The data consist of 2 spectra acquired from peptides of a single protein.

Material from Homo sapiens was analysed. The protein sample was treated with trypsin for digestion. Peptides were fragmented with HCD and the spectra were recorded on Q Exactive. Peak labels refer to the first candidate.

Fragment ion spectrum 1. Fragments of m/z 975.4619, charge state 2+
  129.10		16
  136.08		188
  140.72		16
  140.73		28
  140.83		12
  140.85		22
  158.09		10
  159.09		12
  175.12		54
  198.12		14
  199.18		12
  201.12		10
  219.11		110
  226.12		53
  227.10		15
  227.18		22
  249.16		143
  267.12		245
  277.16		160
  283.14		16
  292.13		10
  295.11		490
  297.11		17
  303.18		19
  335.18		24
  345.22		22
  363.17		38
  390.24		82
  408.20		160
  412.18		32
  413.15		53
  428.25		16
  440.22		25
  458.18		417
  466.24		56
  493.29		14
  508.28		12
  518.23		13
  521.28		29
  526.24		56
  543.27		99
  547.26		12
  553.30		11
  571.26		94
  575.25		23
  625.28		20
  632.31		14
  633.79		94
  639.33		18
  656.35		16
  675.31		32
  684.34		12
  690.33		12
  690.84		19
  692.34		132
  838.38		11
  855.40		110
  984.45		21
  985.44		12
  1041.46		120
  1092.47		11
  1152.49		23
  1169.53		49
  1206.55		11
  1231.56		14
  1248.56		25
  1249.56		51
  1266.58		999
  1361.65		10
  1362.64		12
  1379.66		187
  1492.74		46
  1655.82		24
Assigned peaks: 175.12 y1 | 303.18 y2 | 466.24 y3 | 692.34 y5 | 855.40 y6 | 984.45 y7 | 1041.46 y8 | 1169.53 y9 | 1266.58 y10 | 633.79 y10++ | 1379.66 y11 | 690.33 y11++ | 1492.74 y12 | 1655.82 y13 | 295.11 b2 | 458.18 b3 | 571.26 b4 | 684.34 b5 | 158.09 y1-NH3 | 675.31 y5-NH3 | 838.38 y6-NH3 | 1152.49 y9-NH3 | 1248.56 y10-H2O | 1249.56 y10-NH3 | 625.28 y10-NH3++ | 1361.65 y11-H2O | 1362.64 y11-NH3 | 267.12 a2 | 543.27 a4 | 656.35 a5 | 198.12 internal PQ-CO | 199.18 internal IL-CO | 226.12 internal PQ | 227.10 internal PE | 227.18 internal IL | 249.16 internal YI-CO | 277.16 internal YI | 283.14 internal PQG | 292.13 internal YQ | 390.24 internal YIL | 408.20 internal MYI | 412.18 internal PQGE | 518.23 internal PEYQ | 521.28 internal MYIL | 575.25 internal PQGEY | 136.08 Y immonium | 690.84 y11++ M+1
Candidate: YMYILPQGEYPEYQR
Confidence: confident, 99%

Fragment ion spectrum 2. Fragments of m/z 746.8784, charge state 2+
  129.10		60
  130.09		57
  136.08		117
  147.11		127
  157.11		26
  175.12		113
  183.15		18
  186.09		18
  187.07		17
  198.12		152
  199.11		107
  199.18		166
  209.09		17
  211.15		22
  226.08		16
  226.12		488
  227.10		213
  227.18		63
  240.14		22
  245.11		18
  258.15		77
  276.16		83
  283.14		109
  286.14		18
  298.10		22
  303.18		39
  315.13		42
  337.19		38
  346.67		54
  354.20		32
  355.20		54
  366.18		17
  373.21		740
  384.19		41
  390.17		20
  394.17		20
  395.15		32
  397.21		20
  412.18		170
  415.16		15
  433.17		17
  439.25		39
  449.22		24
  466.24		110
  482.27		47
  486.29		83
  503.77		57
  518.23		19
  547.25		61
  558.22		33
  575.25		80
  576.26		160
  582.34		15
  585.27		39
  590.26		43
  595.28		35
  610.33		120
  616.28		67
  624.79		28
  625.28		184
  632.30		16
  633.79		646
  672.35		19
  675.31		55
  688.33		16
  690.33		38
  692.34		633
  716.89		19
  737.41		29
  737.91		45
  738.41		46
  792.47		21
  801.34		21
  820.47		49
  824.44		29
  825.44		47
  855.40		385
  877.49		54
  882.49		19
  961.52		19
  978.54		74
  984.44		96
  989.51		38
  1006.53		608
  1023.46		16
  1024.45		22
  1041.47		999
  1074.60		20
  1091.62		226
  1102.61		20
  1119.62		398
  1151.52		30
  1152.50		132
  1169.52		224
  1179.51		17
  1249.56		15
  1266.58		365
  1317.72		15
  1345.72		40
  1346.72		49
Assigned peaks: 175.12 y1 | 303.18 y2 | 466.24 y3 | 595.28 y4 | 692.34 y5 | 855.40 y6 | 984.44 y7 | 1041.47 y8 | 1169.52 y9 | 585.27 y9++ | 1266.58 y10 | 633.79 y10++ | 690.33 y11++ | 227.18 b2 | 157.11 y1-H2O | 449.22 y3-NH3 | 675.31 y5-NH3 | 1023.46 y8-H2O | 1024.45 y8-NH3 | 1151.52 y9-H2O | 1152.50 y9-NH3 | 576.26 y9-H2O++ | 624.79 y10-H2O++ | 625.28 y10-NH3++ | 199.18 a2 | 183.15 internal LP-CO | 186.09 internal QG | 187.07 internal GE | 198.12 internal PQ-CO | 199.11 internal PE-CO | 209.09 internal PE-H2O | 211.15 internal LP | 226.12 internal PQ | 227.10 internal PE | 283.14 internal PQG | 315.13 internal QGE | 390.17 internal EYP | 412.18 internal PQGE | 518.23 internal PEYQ | 575.25 internal PQGEY | 136.08 Y immonium
Candidate: ILPQGEYPEYQR
Confidence: confident, 99%

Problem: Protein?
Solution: Gamma-crystallin S (CRYGS, P22914).

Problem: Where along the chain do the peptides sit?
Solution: YMYILPQGEYPEYQR (58-72), ILPQGEYPEYQR (61-72).

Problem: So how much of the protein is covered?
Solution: The peptides cover 15 of the 178 residues, i.e. 8%.